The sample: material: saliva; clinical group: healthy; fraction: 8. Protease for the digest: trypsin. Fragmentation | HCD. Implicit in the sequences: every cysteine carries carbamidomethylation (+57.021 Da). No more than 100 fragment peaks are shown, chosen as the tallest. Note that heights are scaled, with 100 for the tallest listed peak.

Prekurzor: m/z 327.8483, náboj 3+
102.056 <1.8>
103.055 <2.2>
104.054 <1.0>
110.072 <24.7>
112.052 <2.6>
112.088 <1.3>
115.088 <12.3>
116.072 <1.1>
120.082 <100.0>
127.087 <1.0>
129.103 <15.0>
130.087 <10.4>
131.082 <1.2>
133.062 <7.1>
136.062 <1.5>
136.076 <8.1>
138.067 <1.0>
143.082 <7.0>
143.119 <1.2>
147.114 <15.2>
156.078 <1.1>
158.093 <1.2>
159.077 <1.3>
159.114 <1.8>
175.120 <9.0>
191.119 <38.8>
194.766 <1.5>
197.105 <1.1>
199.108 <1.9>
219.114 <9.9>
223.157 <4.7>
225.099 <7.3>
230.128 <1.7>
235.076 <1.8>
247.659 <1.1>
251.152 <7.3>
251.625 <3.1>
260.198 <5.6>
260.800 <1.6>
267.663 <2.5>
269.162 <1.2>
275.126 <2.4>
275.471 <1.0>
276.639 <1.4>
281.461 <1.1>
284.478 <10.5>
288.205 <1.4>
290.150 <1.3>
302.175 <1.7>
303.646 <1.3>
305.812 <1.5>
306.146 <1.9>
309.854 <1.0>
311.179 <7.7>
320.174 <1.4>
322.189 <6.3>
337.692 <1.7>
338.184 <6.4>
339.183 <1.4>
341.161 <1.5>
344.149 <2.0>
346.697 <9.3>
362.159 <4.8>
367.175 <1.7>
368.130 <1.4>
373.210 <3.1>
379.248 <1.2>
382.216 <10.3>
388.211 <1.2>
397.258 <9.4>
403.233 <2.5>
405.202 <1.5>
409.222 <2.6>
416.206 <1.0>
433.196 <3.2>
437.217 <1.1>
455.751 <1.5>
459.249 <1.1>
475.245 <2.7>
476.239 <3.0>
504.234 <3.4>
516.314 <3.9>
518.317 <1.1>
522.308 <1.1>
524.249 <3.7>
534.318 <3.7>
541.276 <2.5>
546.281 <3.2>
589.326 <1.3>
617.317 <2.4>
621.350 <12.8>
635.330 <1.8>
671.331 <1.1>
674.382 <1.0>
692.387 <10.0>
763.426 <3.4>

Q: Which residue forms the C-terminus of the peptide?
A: Lysine, i.e. K.

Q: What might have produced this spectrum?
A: AFAASHHLK
Match probability: 99%

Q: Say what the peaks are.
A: y1 (147.114); y2 (260.198); y3 (397.258); y4 (534.318); y4^2 (267.663); y5 (621.350); y5^2 (311.179); y6 (692.387); y6^2 (346.697); y7 (763.426); y7^2 (382.216); y8^2 (455.751); b2 (219.114); b3 (290.150); y1-H2O (129.103); y1-NH3 (130.087); y3-H2O (379.248); y5-H2O^2 (302.175); y6-H2O (674.382); y6-H2O^2 (337.692); y6-NH3^2 (338.184); y7-H2O^2 (373.210); a2 (191.119); int. AA-CO (115.088); int. AS-CO (131.082); int. AA (143.082); int. AS (159.077); int. SH-CO (197.105); int. HL-CO (223.157); int. SH (225.099); int. HL (251.152); int. HH (275.126); int. SHH-H2O (344.149); int. SHH (362.159); int. AASH (367.175); int. HHL (388.211); int. ASHH (433.196); int. SHHL (475.245); immonium H (110.072); immonium F (120.082)

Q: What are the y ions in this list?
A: y1, y2, y3, y4, y5, y6, y7 and y8.

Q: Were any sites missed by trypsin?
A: No missed cleavages.

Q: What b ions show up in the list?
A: b2 and b3.

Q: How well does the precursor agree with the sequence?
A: The deviation from the calculated m/z of 327.8470 is +3.9 ppm.